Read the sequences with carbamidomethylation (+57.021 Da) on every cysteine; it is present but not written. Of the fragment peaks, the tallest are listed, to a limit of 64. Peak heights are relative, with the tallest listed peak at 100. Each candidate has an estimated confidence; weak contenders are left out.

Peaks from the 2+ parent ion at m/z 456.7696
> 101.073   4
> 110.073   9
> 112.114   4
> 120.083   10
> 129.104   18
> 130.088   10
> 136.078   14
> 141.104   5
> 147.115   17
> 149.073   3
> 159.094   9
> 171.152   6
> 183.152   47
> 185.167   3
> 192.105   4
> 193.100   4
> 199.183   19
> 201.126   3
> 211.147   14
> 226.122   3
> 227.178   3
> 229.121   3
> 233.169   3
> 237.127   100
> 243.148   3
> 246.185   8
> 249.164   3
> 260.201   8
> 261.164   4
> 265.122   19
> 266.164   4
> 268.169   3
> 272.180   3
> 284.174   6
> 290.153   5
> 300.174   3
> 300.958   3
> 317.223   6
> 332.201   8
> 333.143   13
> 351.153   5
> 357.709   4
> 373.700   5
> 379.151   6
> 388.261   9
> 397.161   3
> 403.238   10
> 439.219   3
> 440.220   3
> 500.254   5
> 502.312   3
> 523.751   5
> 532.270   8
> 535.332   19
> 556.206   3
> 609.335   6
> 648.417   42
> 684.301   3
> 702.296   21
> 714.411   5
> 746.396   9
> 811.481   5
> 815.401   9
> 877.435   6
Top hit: TYLFAAVK (secure)
Modifications: none
Theoretical neutral mass: 911.5117 Da
Error: +14.2 ppm
Share of listed intensity explained: 51%
Bond coverage: 7 of 7
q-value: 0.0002
Species: Brochothrix thermosphacta
Order not shown by the fragments: none
Peak identities: 120.083 -> immonium F, 129.104 -> y1-H2O, 130.088 -> y1-NH3, 136.078 -> immonium Y, 147.115 -> y1, 233.169 -> internal LF-CO, 237.127 -> a2, 246.185 -> y2, 261.164 -> internal LF, 265.122 -> b2, 268.169 -> y5++, 290.153 -> internal FAA, 317.223 -> y3, 332.201 -> internal LFA, 388.261 -> y4, 403.238 -> internal LFAA, 535.332 -> y5, 648.417 -> y6, 811.481 -> y7

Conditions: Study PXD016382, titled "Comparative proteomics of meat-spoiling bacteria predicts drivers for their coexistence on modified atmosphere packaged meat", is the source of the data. Protein digestion was performed with trypsin. The instrument in this experiment was Q Exactive HF-X; ions were fragmented by HCD.